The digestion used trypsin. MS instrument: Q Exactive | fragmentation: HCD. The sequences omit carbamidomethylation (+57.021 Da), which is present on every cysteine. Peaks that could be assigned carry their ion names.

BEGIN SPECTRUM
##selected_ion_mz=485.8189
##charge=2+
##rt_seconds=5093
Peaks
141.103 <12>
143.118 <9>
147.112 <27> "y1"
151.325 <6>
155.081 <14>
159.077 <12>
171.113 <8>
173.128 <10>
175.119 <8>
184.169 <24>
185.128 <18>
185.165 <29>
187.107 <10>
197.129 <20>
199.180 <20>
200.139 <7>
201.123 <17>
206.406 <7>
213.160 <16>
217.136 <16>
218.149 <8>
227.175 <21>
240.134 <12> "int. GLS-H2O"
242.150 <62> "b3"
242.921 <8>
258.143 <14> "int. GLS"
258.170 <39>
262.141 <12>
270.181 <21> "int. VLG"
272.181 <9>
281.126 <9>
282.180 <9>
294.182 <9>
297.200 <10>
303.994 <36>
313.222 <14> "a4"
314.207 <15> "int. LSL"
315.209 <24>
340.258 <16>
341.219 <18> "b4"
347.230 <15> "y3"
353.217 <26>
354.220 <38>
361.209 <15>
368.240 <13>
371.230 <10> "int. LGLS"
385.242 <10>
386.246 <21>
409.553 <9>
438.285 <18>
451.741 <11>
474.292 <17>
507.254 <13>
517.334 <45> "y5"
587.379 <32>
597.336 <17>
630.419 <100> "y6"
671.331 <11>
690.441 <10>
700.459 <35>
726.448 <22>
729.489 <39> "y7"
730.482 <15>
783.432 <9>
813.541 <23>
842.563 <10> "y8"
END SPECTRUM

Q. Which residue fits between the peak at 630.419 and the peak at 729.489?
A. The peaks are 99.070 apart, matching valine (V) with residue mass 99.068.

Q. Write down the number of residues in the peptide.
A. 10 residues.

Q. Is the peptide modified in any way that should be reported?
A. No, none to report.

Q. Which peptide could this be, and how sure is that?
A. GALVLGLSLK
Posterior probability: 99%